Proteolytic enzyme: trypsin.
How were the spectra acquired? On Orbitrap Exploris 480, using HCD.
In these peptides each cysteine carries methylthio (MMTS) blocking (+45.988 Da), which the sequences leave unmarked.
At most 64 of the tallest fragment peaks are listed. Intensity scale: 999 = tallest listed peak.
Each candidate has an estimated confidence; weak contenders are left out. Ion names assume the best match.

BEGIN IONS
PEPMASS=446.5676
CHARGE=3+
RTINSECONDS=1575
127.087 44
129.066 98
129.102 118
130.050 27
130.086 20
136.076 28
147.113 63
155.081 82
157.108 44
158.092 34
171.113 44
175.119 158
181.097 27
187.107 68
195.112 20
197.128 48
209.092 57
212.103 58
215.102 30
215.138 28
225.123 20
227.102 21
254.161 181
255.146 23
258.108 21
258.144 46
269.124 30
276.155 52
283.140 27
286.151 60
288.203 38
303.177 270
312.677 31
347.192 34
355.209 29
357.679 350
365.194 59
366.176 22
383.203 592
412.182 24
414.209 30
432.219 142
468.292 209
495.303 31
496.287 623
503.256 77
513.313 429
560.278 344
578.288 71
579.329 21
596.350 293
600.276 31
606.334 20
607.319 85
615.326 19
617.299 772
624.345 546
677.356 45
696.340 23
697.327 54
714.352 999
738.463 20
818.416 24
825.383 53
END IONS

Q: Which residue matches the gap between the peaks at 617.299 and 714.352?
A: The residue matching the gap of 97.053 is proline (P), residue mass 97.053.

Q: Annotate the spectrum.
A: 175.119 is y1+, 303.177 is y2+, 432.219 is y3+, 503.256 is y4+, 560.278 is y5+, 617.299 is y6+, 714.352 is y7+, 357.679 is y7++, 254.161 is b2+, 383.203 is b3+, 496.287 is b4+, 624.345 is b5+, 312.677 is b5++, 157.108 is y1-H2O+, 158.092 is y1-NH3+, 286.151 is y2-NH3+, 414.209 is y3-H2O+, 600.276 is y6-NH3+, 696.340 is y7-H2O+, 697.327 is y7-NH3+, 825.383 is y8-NH3+, 365.194 is b3-H2O+, 366.176 is b3-NH3+, 606.334 is b5-H2O+, 607.319 is b5-NH3+, 818.416 is b8-NH3+, 355.209 is a3+, 468.292 is a4+, 596.350 is a5+, 127.087 is PG-CO internal, 129.066 is GA internal, 155.081 is PG internal, 209.092 is PE-H2O internal, 212.103 is PGG internal, 227.102 is PE internal, 258.108 is EQ internal, 283.140 is QPG internal, 412.182 is PGGAE internal

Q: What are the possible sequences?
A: RPELQPGGAEQR
Probability: 0.99

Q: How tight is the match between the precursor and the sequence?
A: The theoretical m/z is 446.5689, which gives an error of -2.8 ppm.